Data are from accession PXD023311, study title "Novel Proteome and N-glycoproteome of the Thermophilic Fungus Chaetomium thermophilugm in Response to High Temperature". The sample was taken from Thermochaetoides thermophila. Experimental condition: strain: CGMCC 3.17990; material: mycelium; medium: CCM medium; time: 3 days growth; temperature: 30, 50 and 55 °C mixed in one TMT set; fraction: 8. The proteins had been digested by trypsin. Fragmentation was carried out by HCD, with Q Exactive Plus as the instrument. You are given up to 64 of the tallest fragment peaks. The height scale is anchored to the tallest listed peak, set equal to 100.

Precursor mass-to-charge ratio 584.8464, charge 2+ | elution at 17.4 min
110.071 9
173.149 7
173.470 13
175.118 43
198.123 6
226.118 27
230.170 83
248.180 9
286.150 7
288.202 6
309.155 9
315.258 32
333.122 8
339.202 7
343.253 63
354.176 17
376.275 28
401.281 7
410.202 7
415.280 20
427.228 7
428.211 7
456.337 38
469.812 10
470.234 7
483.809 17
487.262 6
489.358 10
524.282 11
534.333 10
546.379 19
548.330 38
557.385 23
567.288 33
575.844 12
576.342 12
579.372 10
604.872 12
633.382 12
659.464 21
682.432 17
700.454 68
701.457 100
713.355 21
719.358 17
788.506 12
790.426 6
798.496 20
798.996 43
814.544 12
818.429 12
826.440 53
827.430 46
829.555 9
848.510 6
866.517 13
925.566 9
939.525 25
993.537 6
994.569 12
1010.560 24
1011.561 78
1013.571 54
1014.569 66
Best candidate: (+229.16)-LLEPPSQR
Estimated confidence: 0.95
Modified residues: a TMT 6/10/11-plex tag on the N-terminus | Chemical formula: C49[13C]4H90N13[15N]O15 | Explained intensity: 34% | Source protein: dynamin GTPase (CTHT_0059440, G0SER5) | Position in protein: 424-431 | Observed mass: 1167.678 Da
Fragment ions: y1 = 175.118; cleaved tag = 230.170; y2-NH3 = 286.150; a1 = 315.258; b1 = 343.253; internal PPSQ = 410.202; b2 = 456.337; y4-NH3 = 470.234; y4 = 487.262; a3 = 557.385; y5-NH3 = 567.288; precursor-H2O²⁺ = 575.844; precursor-H2O²⁺ iso1 = 576.342; b4 = 682.432; y6 = 713.355; y7 = 826.440; b6-H2O = 848.510; b6 = 866.517; b7 = 994.569
Further peaks fit a co-eluting peptide: (+229.16)-K(+229.16)LEHELGIK(+229.16) (3+, m/z 585.37): y1 = 376.275; y2 = 489.358; y3 = 546.379; y4 = 659.464; y5 = 788.506; b3 = 829.555; y6 = 925.566